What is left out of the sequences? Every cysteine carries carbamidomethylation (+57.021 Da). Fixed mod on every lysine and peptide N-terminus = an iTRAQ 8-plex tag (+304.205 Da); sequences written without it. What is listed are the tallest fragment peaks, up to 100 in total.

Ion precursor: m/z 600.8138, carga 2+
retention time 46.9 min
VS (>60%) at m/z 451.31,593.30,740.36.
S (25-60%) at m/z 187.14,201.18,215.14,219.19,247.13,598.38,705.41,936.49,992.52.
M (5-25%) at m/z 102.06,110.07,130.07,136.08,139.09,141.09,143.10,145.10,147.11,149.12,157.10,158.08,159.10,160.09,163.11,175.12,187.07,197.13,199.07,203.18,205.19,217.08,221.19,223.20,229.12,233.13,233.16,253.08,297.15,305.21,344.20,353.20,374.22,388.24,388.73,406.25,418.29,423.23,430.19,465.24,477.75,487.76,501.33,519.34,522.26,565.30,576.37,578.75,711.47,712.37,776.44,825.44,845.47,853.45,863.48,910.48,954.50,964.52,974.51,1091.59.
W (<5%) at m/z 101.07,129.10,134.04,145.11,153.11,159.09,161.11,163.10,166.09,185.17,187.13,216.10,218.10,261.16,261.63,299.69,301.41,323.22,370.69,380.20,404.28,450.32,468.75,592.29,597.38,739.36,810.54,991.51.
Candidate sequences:
1. CGAFITLD, confident, 99%
Modifications: only the fixed ones; Theoretical neutral mass: 1199.6163 Da; Matched intensity: 26%; Backbone bonds with an ion: 7 of 7; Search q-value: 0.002; From protein: Uncharacterized protein (C7M84_022160, A0A3R7PF32); Location: 45-52; Species: Penaeus vannamei; Specificity: one end was not made by the enzyme; Order taken from the database: none
Interpreted peaks: 134.04 -> y1; 229.12 -> y2-18; 247.13 -> y2; 465.24 -> b1; 522.26 -> b2; 565.30 -> a3; 592.29 -> p-17^2; 593.30 -> b3; 712.37 -> a4; 740.36 -> b4; 853.45 -> b5; 936.49 -> b6-18; 954.50 -> b6

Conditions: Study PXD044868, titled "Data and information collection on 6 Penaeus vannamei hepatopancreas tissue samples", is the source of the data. The sample was obtained from Penaeus vannamei. Conditions of this sample: material: hepatopancreas; treatment: white spot syndrome virus infection; time: 12 h post infection. The proteins were cleaved with trypsin. For these measurements the instrument was Q Exactive HF.